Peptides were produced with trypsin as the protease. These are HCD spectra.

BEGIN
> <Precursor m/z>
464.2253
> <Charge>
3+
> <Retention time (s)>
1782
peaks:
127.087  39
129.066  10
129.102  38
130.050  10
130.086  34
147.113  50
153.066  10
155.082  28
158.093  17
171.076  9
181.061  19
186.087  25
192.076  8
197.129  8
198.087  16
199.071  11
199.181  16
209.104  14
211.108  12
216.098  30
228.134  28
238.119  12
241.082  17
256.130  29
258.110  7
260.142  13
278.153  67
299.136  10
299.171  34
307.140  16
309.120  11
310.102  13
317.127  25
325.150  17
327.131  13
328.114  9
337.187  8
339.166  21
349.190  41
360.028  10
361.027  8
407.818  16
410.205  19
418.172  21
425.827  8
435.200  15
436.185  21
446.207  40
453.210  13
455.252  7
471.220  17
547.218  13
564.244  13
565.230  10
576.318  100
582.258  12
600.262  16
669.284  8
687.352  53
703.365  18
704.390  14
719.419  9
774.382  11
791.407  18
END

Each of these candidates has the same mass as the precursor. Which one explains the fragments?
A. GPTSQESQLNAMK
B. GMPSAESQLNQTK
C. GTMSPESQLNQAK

GPTSQESQLNAMK, listed as A.

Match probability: 0.99
Matched peaks:
y5	576.318
y2	278.153
y6-NH3	687.352
y1	147.113
y3	349.190
y4-NH3	446.207
a2	127.087
y1-H2O	129.102
y1-NH3	130.086
internal LNA	299.171
internal SQ	216.098
b3	256.130
a3	228.134
b2	155.082
internal NA	186.087
internal NAM	317.127
y7	791.407
b4-H2O	325.150
internal NA-CO	158.093
b5	471.220
b6	600.262
internal SQ-H2O	198.087
b5-H2O	453.210
y2-H2O	260.142
b3-H2O	238.119
y7-NH3	774.382
b7-H2O	669.284
internal QE	258.110